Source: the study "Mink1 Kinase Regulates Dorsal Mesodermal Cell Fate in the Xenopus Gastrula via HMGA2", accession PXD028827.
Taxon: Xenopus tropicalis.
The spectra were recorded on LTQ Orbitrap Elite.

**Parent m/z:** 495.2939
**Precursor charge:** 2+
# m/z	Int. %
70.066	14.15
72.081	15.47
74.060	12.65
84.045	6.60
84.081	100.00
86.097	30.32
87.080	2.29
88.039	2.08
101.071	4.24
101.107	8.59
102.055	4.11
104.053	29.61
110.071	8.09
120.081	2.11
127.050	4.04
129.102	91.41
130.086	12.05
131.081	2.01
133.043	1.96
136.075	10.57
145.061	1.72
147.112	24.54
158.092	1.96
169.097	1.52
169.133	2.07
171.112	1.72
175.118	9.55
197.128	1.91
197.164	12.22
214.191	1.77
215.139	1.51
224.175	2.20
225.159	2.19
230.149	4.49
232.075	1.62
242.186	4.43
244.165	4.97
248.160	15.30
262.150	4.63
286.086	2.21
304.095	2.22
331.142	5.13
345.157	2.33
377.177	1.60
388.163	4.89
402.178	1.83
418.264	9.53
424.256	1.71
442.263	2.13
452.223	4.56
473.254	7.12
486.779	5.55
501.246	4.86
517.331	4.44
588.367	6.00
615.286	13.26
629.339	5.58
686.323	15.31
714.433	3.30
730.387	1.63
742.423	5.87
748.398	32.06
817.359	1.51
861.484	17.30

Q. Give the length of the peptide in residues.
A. It has 9 residues.

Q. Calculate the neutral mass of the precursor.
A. 988.573 Da. Working: subtract the proton mass 1.00728 from the m/z, then multiply by 2.

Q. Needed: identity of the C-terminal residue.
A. That is lysine (K).

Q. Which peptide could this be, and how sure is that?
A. KIC(cam)AVGLTK
Match probability: 99%
Other contenders: nothing close

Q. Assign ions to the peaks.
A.
  84.081 K-NH3 immonium
  129.102 y1-H2O+
  748.398 y7+
  86.097 L/I immonium
  147.112 y1+
  861.484 y8+
  72.081 V immonium
  248.160 y2+
  74.060 T immonium
  130.086 y1-NH3+
  418.264 y4+
  101.107 a1+
  473.254 b4+
  588.367 y6+
  742.423 b7+
  629.339 b6+
  486.779 prec-NH3++
  331.142 internal C(cam)AV
  388.163 internal C(cam)AVG
  230.149 y2-H2O+
  517.331 y5+
  242.186 b2+
  714.433 a7+
  345.157 internal IC(cam)A
  224.175 b2-H2O+
  225.159 b2-NH3+
  133.043 C(cam) immonium
  214.191 a2+
  730.387 y7-H2O+